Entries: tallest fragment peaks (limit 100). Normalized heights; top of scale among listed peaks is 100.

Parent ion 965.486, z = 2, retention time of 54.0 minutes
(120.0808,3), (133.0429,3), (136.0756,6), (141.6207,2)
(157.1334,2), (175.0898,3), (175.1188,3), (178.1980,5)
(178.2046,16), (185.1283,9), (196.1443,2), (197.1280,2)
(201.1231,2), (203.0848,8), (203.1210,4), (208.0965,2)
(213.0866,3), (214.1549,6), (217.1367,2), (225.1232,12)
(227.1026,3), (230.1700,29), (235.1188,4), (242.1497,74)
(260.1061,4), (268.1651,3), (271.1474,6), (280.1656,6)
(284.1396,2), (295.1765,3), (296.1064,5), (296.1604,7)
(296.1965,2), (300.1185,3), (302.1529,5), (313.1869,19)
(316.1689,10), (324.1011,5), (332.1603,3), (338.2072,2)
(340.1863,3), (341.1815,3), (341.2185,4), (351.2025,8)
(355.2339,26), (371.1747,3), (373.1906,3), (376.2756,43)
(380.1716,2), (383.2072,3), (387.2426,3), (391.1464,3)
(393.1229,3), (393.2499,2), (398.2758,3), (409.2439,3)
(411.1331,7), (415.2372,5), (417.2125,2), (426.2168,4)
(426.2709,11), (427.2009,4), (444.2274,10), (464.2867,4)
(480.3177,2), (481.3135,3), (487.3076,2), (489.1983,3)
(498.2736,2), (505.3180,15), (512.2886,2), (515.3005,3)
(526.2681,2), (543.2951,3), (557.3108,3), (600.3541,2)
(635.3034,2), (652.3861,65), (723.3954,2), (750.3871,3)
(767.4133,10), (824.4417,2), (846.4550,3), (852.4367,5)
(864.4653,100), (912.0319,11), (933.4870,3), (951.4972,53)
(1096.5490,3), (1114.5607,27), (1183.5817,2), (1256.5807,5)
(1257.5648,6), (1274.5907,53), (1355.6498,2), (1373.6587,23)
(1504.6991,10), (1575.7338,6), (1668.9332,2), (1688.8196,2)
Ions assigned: 376.2756 y1, 505.3180 y2, 652.3861 y3, 767.4133 y4, 864.4653 y5, 951.4972 y6, 1114.5607 y7, 1274.5907 y8, 1373.6587 y9, 1504.6991 y10, 1575.7338 y11, 1688.8196 y12, 242.1497 b2, 355.2339 b3, 426.2709 b4, 557.3108 b5, 487.3076 y2-H2O, 750.3871 y4-NH3, 846.4550 y5-H2O, 933.4870 y6-H2O, 1096.5490 y7-H2O, 1256.5807 y8-H2O, 1257.5648 y8-NH3, 1355.6498 y9-H2O, 225.1232 b2-NH3, 338.2072 b3-NH3, 409.2439 b4-NH3, 214.1549 a2, 398.2758 a4, 157.1334 LA-CO internal, 175.0898 AM-CO internal, 185.1283 LA internal, 203.0848 AM internal, 213.0866 PD internal, 260.1061 VC[Carbamidomethyl] internal, 296.1064 C[Carbamidomethyl]Y-CO internal, 300.1185 SPD internal, 302.1529 AMV internal, 313.1869 QLA internal, 316.1689 LAM internal, 324.1011 C[Carbamidomethyl]Y internal, 391.1464 MVC[Carbamidomethyl] internal, 393.1229 C[Carbamidomethyl]YS-H2O internal, 411.1331 C[Carbamidomethyl]YS internal, 415.2372 LAMV internal, 444.2274 QLAM internal, 489.1983 PDFE internal, 120.0808 immonium F, 133.0429 immonium C(cam), 136.0756 immonium Y, 230.1700 tag ion
Putative peptide: IQLAMVC[Carbamidomethyl]YSPDFEK[TMT6plex] - 0.99
Chemical formula: C84[13C]4H137N18[15N]O25S2; Intensity explained: 81%; Backbone bonds with an ion: 12 of 13; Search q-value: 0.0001; Protein's organism: Mus musculus; Neutral mass: 1928.957 Da

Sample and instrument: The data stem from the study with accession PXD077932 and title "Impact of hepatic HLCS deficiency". The sample was sourced from Mus musculus. Sample details: run type: fraction series; material: liver; genotype: Hlcs floxed; time: 24 h fasted; tmt mix: eGFP-injected control and iCre-injected Hlcs liver knockout; fraction: 2. enzyme=trypsin. The instrument was Orbitrap Fusion Lumos, and the fragmentation method was HCD.